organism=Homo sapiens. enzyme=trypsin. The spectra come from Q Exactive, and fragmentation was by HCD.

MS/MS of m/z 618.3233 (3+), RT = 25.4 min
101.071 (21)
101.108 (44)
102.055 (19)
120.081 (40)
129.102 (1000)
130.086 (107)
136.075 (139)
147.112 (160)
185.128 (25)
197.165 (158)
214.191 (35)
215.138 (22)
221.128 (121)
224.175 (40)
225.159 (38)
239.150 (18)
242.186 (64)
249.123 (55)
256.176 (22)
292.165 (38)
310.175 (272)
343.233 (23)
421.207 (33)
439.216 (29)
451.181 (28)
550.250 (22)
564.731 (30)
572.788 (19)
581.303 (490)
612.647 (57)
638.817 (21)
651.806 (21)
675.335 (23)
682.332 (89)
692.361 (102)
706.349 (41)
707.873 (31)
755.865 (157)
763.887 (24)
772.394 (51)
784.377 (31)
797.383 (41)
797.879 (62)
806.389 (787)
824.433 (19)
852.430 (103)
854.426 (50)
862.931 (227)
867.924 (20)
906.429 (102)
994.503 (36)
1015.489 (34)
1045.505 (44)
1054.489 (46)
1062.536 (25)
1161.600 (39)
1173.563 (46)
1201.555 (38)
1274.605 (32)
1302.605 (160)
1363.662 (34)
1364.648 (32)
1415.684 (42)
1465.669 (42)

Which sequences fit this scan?
KITFSDVRPNQQEYK (prob. 99%)

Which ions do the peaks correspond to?
101.07 = Imm-Q | 101.11 = a1+ | 102.06 = Imm-E | 120.08 = Imm-F | 129.10 = y1-H2O+ | 130.09 = y1-NH3+ | 136.08 = Imm-Y | 147.11 = y1+ | 214.19 = a2+ | 215.14 = int(IT) | 221.13 = int(TF-CO) | 224.18 = b2-H2O+ | 225.16 = b2-NH3+ | 242.19 = b2+ | 249.12 = int(TF) | 256.18 = int(VR) | 292.17 = y2-H2O+ | 310.18 = y2+ | 343.23 = b3+ | 421.21 = y3-H2O+ | 439.22 = y3+ | 451.18 = int(TFSD) | 550.25 = y4-NH3+ | 572.79 = y9-NH3++ | 581.30 = y9++ | 612.65 = precursor-NH3+++ | 638.82 = y10++ | 675.34 = b6-NH3+ | 682.33 = y11++ | 692.36 = b6+ | 707.87 = b12++ | 755.87 = y12++ | 763.89 = b13-NH3++ | 772.39 = b13++ | 797.38 = y13-H2O++ | 797.88 = y13-NH3++ | 806.39 = y13++ | 854.43 = y14-NH3++ | 862.93 = y14++ | 906.43 = y7+ | 1045.51 = y8-NH3+ | 1062.54 = y8+ | 1161.60 = y9+ | 1363.66 = y11+

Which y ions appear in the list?
y1, y2, y3, y7, y8, y9, y10, y11, y12, y13 and y14.

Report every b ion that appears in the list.
b2, b3, b6, b12 and b13.

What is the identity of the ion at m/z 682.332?
What appears at m/z 682.332 is y11++, namely the last 11 residues (SDVRPNQQEYK), charge 2+.

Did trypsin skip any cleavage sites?
Yes: after K1 (1 in all).